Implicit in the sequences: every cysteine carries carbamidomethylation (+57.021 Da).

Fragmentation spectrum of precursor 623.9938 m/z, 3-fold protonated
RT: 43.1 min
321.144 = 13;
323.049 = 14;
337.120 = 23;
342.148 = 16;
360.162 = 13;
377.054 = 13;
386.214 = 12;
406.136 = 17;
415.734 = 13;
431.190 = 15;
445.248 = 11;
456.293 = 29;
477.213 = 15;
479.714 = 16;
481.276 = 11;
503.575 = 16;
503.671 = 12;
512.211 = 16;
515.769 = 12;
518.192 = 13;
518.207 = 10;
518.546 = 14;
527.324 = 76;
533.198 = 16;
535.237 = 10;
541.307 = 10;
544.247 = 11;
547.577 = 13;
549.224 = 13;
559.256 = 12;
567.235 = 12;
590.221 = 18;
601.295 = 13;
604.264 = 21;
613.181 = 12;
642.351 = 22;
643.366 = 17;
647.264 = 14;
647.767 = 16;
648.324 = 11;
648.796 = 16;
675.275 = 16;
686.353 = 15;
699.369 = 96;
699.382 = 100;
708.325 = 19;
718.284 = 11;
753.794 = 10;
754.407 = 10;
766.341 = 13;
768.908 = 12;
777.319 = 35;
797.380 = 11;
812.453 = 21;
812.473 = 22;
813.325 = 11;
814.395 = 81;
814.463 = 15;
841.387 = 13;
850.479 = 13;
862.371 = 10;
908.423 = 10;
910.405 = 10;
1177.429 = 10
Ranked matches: {"ALAESQVDMLLGDAPIAR": "90%"}
Modified residues: none
Elemental formula: C80H136N22O27S
Calculated mass: 1868.9666 Da
Mass error: -3.8 ppm
Share of listed intensity explained: 36%
Backbone bonds with an ion: 7 of 17
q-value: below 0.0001
Organism: Caulobacter vibrioides
Observed mass: 1868.960 Da
Identified fragments: y4 at 456.293; y5 at 527.324; y6 at 642.351; b7 at 699.369; y7 at 699.382; b8-NH3 at 797.380; y8 at 812.453; b8 at 814.395

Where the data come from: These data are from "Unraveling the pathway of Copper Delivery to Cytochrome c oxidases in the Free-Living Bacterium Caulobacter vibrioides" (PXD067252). The sample was obtained from Caulobacter vibrioides NA1000. The sample: strain: NA1000; material: whole cells. Protein cleavage by trypsin. Recorded on timsTOF Pro.